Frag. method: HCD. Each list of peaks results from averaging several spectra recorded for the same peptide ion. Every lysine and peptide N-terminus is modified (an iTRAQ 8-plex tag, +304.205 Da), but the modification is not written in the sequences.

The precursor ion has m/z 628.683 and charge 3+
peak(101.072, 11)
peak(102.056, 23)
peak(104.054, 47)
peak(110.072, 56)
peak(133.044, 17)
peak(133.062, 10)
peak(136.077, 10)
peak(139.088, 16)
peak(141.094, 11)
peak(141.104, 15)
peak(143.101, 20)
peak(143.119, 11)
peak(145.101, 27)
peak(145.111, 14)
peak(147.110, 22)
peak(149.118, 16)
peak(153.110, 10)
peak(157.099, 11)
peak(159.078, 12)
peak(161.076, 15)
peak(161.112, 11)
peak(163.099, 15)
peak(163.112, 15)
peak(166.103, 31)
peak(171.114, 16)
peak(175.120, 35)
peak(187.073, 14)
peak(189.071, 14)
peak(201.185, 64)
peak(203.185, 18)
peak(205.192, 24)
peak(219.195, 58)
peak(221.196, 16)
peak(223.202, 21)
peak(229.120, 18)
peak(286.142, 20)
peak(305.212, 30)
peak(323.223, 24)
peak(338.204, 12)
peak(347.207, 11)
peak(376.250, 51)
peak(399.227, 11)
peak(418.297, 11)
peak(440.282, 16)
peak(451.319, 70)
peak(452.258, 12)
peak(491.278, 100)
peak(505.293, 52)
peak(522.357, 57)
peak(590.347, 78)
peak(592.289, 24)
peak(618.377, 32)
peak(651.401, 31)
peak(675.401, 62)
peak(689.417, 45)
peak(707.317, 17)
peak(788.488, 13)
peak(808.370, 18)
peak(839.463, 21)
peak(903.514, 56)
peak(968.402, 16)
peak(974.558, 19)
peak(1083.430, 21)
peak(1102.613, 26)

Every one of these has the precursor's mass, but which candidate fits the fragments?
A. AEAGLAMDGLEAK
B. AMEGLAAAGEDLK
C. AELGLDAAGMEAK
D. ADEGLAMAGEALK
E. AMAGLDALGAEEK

AELGLDAAGMEAK, option C. b and y ions matched: 5 for A, 2 for B, 13 for C, 3 for D and 2 for E.

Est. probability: 99%
Fragment matches: 451.319 y_1, 522.357 y_2, 651.401 y_3, 839.463 y_5, 491.278 y_7²⁺, 376.250 b_1, 505.293 b_2, 618.377 b_3, 675.401 b_4, 788.488 b_5, 903.514 b_6, 974.558 b_7, 1102.613 b_9, 286.142 int GLD, 399.227 int LGLD, 102.056 imm E, 104.054 imm M, 305.212 intact tag